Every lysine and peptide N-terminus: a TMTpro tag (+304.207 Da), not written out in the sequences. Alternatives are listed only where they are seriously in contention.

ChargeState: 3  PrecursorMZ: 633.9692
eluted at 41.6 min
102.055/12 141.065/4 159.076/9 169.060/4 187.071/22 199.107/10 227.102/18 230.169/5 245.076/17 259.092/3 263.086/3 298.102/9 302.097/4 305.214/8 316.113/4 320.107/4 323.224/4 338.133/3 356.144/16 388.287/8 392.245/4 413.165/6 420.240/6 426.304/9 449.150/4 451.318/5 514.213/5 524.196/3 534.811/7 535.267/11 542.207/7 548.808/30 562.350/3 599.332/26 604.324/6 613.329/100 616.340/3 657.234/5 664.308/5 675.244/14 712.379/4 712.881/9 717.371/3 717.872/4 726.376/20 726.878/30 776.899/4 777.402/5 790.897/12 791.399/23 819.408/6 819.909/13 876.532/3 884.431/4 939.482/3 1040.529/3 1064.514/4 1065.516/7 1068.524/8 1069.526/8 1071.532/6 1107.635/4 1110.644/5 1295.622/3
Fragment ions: 263.086 y2 +ED; 320.107 y3 +G; 449.150 y4 +E; 675.244 y6 +PE; 420.240 b1 +D; 535.267 b2 +D; 664.308 b3 +E; 548.808 b4(2+) +K; 613.329 b5(2+) +E; 726.376 b7(2+) +PE; 790.897 b8(2+) +E; 819.408 b9(2+) +G; 245.076 y2-H2O; 302.097 y3-H2O; 657.234 y6-H2O; 604.324 b5-H2O(2+); 717.371 b7-H2O(2+); 392.245 a1; 159.076 int(EG-CO); 169.060 int(EG-H2O); 187.071 int(EG); 199.107 int(EP-CO); 227.102 int(EP); 259.092 int(EE); 298.102 int(EEG-H2O); 316.113 int(EEG); 338.133 int(EPE-H2O); 356.144 int(EPE); 413.165 int(PEEG); 542.207 int(PEEGE); 562.350 int(EK); 102.055 imm E; 305.214 cleaved tag; 717.872 b7-H2O(2+) iso1; 726.878 b7(2+) iso1
Candidate sequences:
1) DDEKEPEEGED - confident
Formula: C66[13C]14H124N14[15N]4O34 | Theoretical neutral mass: 1898.8878 Da | Precursor neutral mass: 1898.886 Da

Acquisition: The sample: fraction: 1. Proteins were proteolysed with trypsin. Method used for fragmentation: HCD.